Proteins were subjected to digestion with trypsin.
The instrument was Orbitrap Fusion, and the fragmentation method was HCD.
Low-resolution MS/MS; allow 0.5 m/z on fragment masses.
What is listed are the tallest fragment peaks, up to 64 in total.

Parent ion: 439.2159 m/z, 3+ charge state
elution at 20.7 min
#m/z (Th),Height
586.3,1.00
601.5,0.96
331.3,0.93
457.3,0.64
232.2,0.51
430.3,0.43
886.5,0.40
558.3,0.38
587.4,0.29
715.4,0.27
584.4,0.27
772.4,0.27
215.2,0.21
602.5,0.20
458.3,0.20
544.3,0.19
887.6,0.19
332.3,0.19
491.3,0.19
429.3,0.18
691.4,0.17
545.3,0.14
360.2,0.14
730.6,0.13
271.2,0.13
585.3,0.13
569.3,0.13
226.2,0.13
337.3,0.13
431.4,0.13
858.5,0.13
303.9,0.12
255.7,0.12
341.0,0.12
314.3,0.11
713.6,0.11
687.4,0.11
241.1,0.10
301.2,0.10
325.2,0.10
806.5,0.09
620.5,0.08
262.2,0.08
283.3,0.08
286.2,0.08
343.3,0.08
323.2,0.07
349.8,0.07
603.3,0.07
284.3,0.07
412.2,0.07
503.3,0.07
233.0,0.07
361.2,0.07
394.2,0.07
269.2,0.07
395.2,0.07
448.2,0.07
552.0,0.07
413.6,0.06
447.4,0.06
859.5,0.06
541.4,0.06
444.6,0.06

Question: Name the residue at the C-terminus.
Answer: Arginine [R].

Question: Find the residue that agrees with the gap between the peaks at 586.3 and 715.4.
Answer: The difference is 129.1, which corresponds to glutamate (E), residue mass 129.0.

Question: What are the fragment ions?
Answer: 232.2 [y2], 331.3 [y3], 430.3 [y4], 544.3 [y5], 601.5 [y6], 301.2 [y6++], 730.6 [y7], 286.2 [b2], 343.3 [b3], 457.3 [b4], 586.3 [b5], 715.4 [b6], 772.4 [b7], 886.5 [b8], 314.3 [y3-NH3], 584.4 [y6-NH3], 269.2 [b2-NH3], 325.2 [b3-H2O], 569.3 [b5-NH3], 429.3 [a4], 558.3 [a5], 431.4 [y4 isotope], 458.3 [b4 isotope], 585.3 [y6-NH3 isotope], 587.4 [b5 isotope], 602.5 [y6 isotope], 887.6 [b8 isotope]

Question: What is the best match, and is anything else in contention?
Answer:
1) REGNEEGNVVGR, probability 99%

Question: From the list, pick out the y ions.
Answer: y2, y3, y4, y5, y6 and y7.

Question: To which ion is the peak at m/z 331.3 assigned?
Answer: m/z 331.3 is labelled y3, which refers to the last 3 residues (VGR), charge 1+.

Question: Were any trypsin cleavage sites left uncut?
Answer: The missed-cleavage count is 1, with no cut after R1.